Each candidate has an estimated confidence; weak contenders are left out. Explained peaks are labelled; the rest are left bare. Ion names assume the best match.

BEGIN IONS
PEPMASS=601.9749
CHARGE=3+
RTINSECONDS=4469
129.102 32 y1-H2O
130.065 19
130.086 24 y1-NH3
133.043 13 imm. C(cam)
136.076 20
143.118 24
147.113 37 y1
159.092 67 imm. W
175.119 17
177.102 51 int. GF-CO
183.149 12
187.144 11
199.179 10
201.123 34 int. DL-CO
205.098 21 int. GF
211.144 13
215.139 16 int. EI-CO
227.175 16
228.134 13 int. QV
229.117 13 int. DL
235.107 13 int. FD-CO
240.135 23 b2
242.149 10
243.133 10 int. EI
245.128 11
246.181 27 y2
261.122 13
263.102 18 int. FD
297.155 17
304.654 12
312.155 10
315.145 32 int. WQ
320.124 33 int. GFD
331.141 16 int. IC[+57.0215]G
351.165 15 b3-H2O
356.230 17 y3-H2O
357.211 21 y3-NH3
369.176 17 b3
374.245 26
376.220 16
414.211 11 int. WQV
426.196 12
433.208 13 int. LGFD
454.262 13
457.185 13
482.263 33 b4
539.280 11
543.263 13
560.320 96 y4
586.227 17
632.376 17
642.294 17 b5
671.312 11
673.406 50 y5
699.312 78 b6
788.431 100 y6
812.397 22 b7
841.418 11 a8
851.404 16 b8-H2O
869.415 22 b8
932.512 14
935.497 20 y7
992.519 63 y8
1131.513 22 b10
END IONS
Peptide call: [-17.0265]-QKEIC[+57.0215]GLGFDLWQVK (prob. 99%)
Chemical formula: C83H126N20O23S
Monoisotopic mass: 1802.9025 Da
Mass error: +0.2 ppm
Backbone bonds with an ion: 12 of 14
Protein's organism: Psylliodes chrysocephalus
Precursor neutral mass: 1802.903 Da

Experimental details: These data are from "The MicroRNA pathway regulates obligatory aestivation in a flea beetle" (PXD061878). Sample: Psylliodes chrysocephalus. Sample details: material: whole body, adult females (pool of 4). The peptides come from proteins digested with trypsin. Recorded with HCD fragmentation (instrument: Q Exactive).